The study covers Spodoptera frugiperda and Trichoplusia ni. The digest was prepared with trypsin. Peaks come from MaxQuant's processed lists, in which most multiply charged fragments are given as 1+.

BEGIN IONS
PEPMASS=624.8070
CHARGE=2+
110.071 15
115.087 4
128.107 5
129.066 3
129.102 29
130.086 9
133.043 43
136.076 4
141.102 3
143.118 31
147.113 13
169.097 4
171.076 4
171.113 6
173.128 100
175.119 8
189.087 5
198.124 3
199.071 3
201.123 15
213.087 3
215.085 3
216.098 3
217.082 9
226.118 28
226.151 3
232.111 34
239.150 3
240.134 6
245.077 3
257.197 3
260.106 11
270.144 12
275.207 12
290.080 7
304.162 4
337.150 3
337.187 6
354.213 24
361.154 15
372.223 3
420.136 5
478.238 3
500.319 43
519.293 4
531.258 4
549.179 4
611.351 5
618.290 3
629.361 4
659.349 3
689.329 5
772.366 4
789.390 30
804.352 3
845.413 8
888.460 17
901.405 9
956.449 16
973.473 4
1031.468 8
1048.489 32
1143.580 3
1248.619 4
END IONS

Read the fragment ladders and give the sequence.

Given a precursor m/z of 624.8070 and a charge of 2+, the neutral mass equals 1247.599 Da.

y series | from C-terminus | start H2O + H+ (19.018):
y1 147.113: +128.095 = K
y2 275.207: +128.094 = K
y4 500.319: +225.112 = a gap, perhaps P + Q
y5 629.361: +129.042 = E
y6 789.390: +160.029 = C(+57.02)
y7 888.460: +99.070 = V
y8 1048.489: +160.029 = C(+57.02)
Step from the final y ion to the whole peptide (MH+): 200.12 = a gap, perhaps L/I + S, or T + V

The b-ion series, read from the N-terminus, with a start of 1.007 (one proton):
b2 201.123: +200.116 = a gap, perhaps L/I + S, or T + V
b3 361.154: +160.031 = C(+57.02)

Reading, N- to C-terminus: <200.116>C[+57.0215]VC[+57.0215]E<225.112>KK (unresolved stretches are given as masses).

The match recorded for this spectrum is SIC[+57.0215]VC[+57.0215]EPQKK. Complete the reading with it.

Gap 200.116 -> SI (200.116)
Gap 225.112 -> PQ (225.111)
The whole peptide comes to 1247.600 Da, against 1247.599 measured.

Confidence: 99%
Peak assignments:
ion	m/z
y1	147.113
y2	275.207
y4	500.319
y5	629.361
y6	789.390
y7	888.460
y8	1048.489
b2	201.123
b3	361.154
y1-H2O	129.102
y1-NH3	130.086
y2-H2O	257.197
y5-H2O	611.351
y6-NH3	772.366
y8-NH3	1031.468
a2	173.128
PQ-CO internal	198.124
PQ internal	226.118
C[+57.0215]V-CO internal	232.111
C[+57.0215]V internal	260.106
C[+57.0215]E internal	290.080
PQK internal	354.213
C[+57.0215]VC[+57.0215] internal	420.136
C[+57.0215]VC[+57.0215]E internal	549.179
immonium C(cam)	133.043